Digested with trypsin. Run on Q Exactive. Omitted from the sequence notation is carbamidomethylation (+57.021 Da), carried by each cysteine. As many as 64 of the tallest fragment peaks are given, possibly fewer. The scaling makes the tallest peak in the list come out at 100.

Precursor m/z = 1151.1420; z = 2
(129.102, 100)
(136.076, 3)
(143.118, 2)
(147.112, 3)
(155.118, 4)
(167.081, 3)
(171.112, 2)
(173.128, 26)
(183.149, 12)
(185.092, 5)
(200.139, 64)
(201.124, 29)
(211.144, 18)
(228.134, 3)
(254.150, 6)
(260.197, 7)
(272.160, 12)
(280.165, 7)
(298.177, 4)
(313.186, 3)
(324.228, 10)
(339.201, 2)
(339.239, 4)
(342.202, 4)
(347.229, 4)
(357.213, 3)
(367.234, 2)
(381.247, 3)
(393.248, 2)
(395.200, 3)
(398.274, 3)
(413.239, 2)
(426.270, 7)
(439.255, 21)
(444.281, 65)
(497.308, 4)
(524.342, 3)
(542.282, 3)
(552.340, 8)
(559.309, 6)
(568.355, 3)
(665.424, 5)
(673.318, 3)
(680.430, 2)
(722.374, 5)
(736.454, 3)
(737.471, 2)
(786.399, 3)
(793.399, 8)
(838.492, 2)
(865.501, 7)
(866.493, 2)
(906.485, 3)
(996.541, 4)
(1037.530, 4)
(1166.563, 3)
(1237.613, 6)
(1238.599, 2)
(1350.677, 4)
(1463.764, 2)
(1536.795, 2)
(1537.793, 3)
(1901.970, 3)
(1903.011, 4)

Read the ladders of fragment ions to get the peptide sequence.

The neutral mass calculated from the precursor m/z 1151.1420 and charge 2+ is 2300.269 Da.

y series, C-terminal residue first, counted from water plus a proton (19.018):
y1 147.112: +128.094 = K
y2 260.197: +113.085 = L/I
y3 347.229: +87.032 = S
y4 444.281: +97.052 = P
y5 559.309: +115.028 = D
y6 722.374: +163.065 = Y
y7 793.399: +71.025 = A
y8 906.485: +113.086 = L/I
y9 1037.530: +131.045 = M
y10 1166.563: +129.033 = E
y11 1237.613: +71.050 = A
y13 1463.764: +226.151 = a gap consistent with L/I + L/I
Last y ion to whole peptide (MH+): 837.51 = an open gap

With a proton (1.007) as the starting point, the b ladder from the N-terminus reads:
b2 201.124: +200.117 = a gap (could be L/I + S, or T + V, in either order)
b3 272.160: +71.036 = A
b5 497.308: +225.148 = a gap (could be K + P, in either order)
b(n) 838.492: +341.184 = an open gap

So far the sequence reads [gap 200.117]A[gap 225.148][gap 341.184][gap 226.151]AEMLAYDPSLK, with masses in place of the unread parts. Any L could be I.

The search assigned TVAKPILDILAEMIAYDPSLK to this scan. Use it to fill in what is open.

TV accounts for the 200.117 gap (calc. 200.116).
KP accounts for the 225.148 gap (calc. 225.148).
ILD accounts for the 341.184 gap (calc. 341.195).
IL accounts for the 226.151 gap (calc. 226.168).
Calculated mass 2300.270 Da; observed 2300.269 Da.

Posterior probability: 99%
Fragment matches: 147.112 y1+, 260.197 y2+, 347.229 y3+, 444.281 y4+, 559.309 y5+, 722.374 y6+, 793.399 y7+, 906.485 y8+, 1037.530 y9+, 1166.563 y10+, 1237.613 y11+, 1350.677 y12+, 1463.764 y13+, 201.124 b2+, 272.160 b3+, 497.308 b5+, 838.492 b8+, 568.355 b11++, 129.102 y1-H2O+, 426.270 y4-H2O+, 542.282 y5-NH3+, 254.150 b3-H2O+, 173.128 a2+, 280.165 internal-PSL-H2O, 298.177 internal-PSL, 324.228 internal-PIL, 339.239 internal-KPI, 342.202 internal-ILD, 413.239 internal-DILA, 439.255 internal-PILD, 552.340 internal-PILDI, 665.424 internal-PILDIL, 136.076 Y immonium